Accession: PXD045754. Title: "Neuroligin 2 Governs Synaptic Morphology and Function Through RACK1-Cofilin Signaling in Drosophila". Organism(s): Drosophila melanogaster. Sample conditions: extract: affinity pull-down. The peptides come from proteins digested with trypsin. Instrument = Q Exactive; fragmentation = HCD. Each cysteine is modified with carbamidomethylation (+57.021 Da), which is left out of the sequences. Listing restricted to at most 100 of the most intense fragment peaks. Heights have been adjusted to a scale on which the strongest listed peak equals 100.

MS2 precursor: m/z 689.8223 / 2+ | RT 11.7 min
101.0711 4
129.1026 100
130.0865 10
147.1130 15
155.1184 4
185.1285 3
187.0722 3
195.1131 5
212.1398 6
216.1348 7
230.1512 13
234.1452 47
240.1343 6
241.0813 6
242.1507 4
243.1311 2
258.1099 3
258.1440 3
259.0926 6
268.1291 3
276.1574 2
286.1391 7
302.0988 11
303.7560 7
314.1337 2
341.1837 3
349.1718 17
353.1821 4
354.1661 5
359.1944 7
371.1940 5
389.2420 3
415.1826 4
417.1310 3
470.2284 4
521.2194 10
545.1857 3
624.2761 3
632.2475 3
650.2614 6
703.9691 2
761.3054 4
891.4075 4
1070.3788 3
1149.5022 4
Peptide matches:
1. TKEELQEGDN(deam)SK - near certain
Formula: C55H91N15O26; Calculated mass: 1377.6260 Da; Intensity explained: 83%; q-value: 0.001; Protein's organism: Drosophila melanogaster; Order taken from the database: T1-K2, L5-Q6, G8-D9
Peak identities: 101.07 -> immonium Q, 129.10 -> y1-H2O, 130.09 -> y1-NH3, 147.11 -> y1, 187.07 -> int EG, 212.14 -> b2-H2O, 216.13 -> y2-H2O, 230.15 -> b2, 234.15 -> y2, 240.13 -> int KE-H2O, 241.08 -> int EE-H2O, 242.15 -> int LQ, 258.11 -> int QE, 258.14 -> int KE, 259.09 -> int EE, 302.10 -> int EGD, 341.18 -> b3-H2O, 349.17 -> y3, 353.18 -> int ELQ-H2O, 359.19 -> b3, 371.19 -> int ELQ, 470.23 -> b4-H2O, 521.22 -> y5, 632.25 -> y6-H2O, 650.26 -> y6, 761.31 -> y7-NH3, 891.41 -> y8, 1149.50 -> y10